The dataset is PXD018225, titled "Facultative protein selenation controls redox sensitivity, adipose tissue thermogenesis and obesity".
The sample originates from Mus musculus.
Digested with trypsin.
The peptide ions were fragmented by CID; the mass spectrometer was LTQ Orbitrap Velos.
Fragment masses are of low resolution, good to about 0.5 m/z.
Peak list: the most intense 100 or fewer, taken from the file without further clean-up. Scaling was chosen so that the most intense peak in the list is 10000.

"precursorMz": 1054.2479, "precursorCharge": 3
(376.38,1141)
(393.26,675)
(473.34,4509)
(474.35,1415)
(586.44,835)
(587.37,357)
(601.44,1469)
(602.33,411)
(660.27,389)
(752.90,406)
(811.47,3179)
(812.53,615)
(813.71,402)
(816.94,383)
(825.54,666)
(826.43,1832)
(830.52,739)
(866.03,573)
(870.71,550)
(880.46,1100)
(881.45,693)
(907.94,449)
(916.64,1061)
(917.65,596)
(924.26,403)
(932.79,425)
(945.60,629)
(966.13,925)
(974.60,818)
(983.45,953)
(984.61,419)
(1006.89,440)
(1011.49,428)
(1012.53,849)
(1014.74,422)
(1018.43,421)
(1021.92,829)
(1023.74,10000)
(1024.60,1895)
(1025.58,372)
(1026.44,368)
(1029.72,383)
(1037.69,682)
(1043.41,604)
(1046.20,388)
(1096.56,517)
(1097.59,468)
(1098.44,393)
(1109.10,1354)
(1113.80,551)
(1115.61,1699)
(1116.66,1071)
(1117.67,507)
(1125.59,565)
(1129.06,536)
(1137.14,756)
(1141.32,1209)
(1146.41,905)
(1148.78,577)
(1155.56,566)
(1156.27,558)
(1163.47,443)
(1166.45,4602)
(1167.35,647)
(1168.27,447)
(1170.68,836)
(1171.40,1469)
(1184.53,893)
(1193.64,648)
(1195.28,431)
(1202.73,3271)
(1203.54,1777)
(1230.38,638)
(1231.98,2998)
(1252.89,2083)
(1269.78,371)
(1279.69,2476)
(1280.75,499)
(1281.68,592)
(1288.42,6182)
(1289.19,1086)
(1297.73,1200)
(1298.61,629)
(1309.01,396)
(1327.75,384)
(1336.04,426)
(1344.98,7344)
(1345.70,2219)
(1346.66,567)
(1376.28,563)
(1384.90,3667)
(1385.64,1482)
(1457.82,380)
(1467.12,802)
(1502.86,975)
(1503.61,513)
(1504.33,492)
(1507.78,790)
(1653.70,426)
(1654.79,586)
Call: [+229.1629]-YPGAFDRPELQQVTVDGLDMLIPK[+229.1629], 99%
Calculated mass: 3159.7044 Da
Precursor mass error: +5.5 ppm
Explained intensity: 45%
Cleavages seen: 12 of 23
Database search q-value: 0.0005
Source protein: Ribitol-5-phosphate transferase FKTN (Fktn, Q8R507)
Species: Mus musculus
Neutral mass: 3159.722 Da
Assignments: 376.38 = y1; 473.34 = y2; 586.44 = y3; 830.52 = y5; 945.60 = y6; 1141.32 = y18^2; 1384.90 = y23^2; 393.26 = b1; 880.46 = b6; 866.03 = b13^2; 916.64 = b14^2; 966.13 = b15^2; 1023.74 = b16^2; 1166.45 = b19^2; 1231.98 = b20^2; 1288.42 = b21^2; 1344.98 = b22^2; 1115.61 = y8 or b8-H2O; 474.35 = y2 M+1; 587.37 = y3 M+1; 881.45 = b6 M+1